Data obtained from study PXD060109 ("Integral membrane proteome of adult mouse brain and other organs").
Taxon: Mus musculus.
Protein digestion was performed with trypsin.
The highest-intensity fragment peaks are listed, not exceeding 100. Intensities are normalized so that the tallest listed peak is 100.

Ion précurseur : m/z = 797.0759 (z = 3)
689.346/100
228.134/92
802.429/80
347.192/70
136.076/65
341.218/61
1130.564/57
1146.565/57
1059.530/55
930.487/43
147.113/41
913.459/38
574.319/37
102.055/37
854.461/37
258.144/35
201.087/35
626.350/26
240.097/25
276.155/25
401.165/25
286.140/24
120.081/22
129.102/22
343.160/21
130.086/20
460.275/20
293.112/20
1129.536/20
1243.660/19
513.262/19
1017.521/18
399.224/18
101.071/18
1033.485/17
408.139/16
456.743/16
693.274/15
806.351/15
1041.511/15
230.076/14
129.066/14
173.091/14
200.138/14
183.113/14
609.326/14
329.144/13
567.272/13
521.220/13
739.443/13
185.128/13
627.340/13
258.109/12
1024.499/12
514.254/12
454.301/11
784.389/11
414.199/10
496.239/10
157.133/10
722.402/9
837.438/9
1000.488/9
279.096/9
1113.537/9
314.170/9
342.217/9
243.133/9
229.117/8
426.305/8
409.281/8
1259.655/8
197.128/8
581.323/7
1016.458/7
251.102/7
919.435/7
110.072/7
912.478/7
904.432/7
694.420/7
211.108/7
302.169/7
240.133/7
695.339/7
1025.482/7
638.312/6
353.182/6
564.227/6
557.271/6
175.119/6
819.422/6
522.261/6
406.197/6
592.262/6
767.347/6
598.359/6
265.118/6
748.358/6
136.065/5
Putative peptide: LNLLD(+57.02)LDYELAEQLDNIAEK
Confidence: 90%
Precursor mass error: -0.1 ppm
Matched intensity: 82%
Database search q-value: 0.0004
Species: Mus musculus
Order taken from the database: L1-N2, L6-D7
Ion assignments: imm Q (101.071); imm E (102.055); y1-H2O (129.102); y1-NH3 (130.086); imm Y (136.076); y1 (147.113); internal LA-CO (157.133); internal AE-CO (173.091); internal LA (185.128); a2 (200.138); internal AE (201.087); b2-NH3 (211.108); b2 (228.134); internal LD (229.117); internal DN (230.076); internal EQ-H2O (240.097); internal EL (243.133); internal DY-CO (251.102); internal EQ (258.109); y2-H2O (258.144); internal YE-CO (265.118); y2 (276.155); internal DY (279.096); internal LD(+57.02) (286.140); internal YE (293.112); internal ELA (314.170); internal AEQ (329.144); b3 (341.218); internal LDN (343.160); y3 (347.192); internal LLD(+57.02) (399.224); internal D(+57.02)LD (401.165); internal YEL (406.197); internal DYE (408.139); internal DNIA (414.199); a4 (426.305); b4 (454.301); y8-H2O²⁺ (456.743); y4 (460.275); internal LDYE (521.220); y10-NH3²⁺ (557.271); internal D(+57.02)LDY (564.227); y5 (574.319); a5 (598.359); b5-NH3 (609.326); b5 (626.350); y6 (689.346); b6-NH3 (722.402); y7 (802.429); b7-NH3 (837.438); b7 (854.461); y8-H2O (912.478); y8-NH3 (913.459); y8 (930.487); b8 (1017.521); y9-H2O (1041.511); y9 (1059.530); y10-NH3 (1113.537); b9-NH3 (1129.536); y10 (1130.564); b9 (1146.565); y11 (1243.660); b10 (1259.655)